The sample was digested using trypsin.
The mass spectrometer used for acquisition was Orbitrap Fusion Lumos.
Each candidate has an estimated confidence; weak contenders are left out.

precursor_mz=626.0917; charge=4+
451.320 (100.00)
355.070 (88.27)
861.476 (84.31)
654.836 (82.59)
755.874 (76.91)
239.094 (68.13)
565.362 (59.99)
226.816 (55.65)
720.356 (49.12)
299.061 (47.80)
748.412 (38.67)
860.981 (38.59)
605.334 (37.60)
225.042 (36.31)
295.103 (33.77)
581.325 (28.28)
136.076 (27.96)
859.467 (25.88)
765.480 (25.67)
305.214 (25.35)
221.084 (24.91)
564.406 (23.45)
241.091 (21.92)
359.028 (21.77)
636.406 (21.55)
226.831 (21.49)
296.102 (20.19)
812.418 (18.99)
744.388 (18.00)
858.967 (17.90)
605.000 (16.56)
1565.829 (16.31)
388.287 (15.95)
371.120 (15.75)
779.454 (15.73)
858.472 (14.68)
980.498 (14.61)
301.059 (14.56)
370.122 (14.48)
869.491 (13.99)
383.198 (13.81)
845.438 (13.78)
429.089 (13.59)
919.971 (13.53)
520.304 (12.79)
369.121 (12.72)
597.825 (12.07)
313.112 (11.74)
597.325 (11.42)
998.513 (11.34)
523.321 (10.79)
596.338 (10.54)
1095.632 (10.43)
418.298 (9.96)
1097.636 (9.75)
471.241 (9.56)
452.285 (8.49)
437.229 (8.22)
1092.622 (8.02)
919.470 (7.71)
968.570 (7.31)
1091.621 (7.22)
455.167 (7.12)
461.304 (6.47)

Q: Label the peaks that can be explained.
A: 451.320: y(1); 565.362: y(2); 779.454: y(4); 452.285: b(1); 523.321: b(2); 636.406: b(3); 597.325: b(8)++; 654.836: b(9)++; 720.356: b(10)++; 755.874: b(11)++; 812.418: b(12)++; 919.470: b(14)++; 305.214: cleaved tag; 597.825: b(8)++ 13C; 919.971: b(14)++ 13C

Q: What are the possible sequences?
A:
- [TMTpro]-FALPDHAHDMAIVDVNK[TMTpro]	0.99